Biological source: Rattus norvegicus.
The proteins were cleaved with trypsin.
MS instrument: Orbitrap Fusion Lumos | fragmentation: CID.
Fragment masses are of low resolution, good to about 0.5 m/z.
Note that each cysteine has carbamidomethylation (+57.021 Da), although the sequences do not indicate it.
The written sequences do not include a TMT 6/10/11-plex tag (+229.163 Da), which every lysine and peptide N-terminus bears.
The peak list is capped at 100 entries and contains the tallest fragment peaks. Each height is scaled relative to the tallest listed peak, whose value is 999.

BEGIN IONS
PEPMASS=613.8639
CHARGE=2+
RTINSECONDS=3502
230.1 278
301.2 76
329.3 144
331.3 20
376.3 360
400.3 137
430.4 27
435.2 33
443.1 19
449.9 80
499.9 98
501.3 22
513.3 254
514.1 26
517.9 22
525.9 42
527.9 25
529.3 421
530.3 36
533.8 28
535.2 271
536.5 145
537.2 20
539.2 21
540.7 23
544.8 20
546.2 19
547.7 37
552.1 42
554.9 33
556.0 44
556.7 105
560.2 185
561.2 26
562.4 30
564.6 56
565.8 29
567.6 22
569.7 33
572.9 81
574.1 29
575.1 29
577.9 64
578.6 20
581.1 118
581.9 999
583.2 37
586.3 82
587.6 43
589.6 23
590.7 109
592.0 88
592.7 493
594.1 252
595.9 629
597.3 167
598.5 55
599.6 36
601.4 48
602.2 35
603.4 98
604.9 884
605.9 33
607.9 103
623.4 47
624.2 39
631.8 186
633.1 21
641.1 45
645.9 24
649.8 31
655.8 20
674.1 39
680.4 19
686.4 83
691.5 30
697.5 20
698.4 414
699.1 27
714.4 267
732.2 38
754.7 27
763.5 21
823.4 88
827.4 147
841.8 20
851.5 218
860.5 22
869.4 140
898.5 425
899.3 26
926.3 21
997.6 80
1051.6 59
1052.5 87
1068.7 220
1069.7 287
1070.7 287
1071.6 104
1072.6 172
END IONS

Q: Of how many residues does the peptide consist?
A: 7 residues in total.

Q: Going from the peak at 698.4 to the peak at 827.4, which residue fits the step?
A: Measured gap 129.0 versus residue mass 129.0: a match to glutamate (E).

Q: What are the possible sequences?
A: VAEGQHK, very strong, 99%

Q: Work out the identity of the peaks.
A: a1 (301.2), b1 (329.3), y1 (376.3), b2 (400.3), y6 2+ (449.9), a3 (501.3), y2 (513.3), y2 13C (514.1), b3 (529.3), b3 13C (530.3), b4 (586.3), parent-H2O 2+ (604.9), y3-H2O (623.4), y4-H2O (680.4), a5 (686.4), y4 (698.4), b5 (714.4), a6 (823.4), y5 (827.4), b6 (851.5), y6 (898.5)

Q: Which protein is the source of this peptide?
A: Lon protease homolog 2, peroxisomal (Lonp2, Q3MIB4), residues 579 to 585; the same sequence is also encoded elsewhere (other genes: 1).

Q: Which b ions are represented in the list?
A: b1, b2, b3, b4, b5 and b6.